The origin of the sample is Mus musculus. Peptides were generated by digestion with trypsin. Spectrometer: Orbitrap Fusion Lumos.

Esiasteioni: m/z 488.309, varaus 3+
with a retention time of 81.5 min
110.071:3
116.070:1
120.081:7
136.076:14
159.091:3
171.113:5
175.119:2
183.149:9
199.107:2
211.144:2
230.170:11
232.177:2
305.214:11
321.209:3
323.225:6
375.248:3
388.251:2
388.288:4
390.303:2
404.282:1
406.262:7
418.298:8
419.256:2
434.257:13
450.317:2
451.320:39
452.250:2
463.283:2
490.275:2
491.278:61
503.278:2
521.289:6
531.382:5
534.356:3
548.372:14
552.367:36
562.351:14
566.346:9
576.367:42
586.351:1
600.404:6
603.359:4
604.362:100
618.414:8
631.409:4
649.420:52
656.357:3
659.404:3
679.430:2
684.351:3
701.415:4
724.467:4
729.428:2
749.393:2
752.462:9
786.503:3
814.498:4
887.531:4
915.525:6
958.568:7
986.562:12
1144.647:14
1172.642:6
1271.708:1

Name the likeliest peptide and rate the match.
- (+304.21)-EGIPLPTK(+304.21) | confident, 99%

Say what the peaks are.
internal GI at 171.113; internal IP-CO at 183.149; internal PT at 199.107; internal IP at 211.144; cleaved tag at 305.214; a1 at 406.262; b1 at 434.257; y1 at 451.320; a2 at 463.283; b2 at 491.278; y2-H2O at 534.356; y2 at 552.367; a3 at 576.367; b3-H2O at 586.351; b3 at 604.362; y3-H2O at 631.409; y3 at 649.420; b4 at 701.415; a5 at 786.503; b5 at 814.498

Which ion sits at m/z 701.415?
Identity of m/z 701.415: b4 - the first 4 residues (EGIP), charge 1+.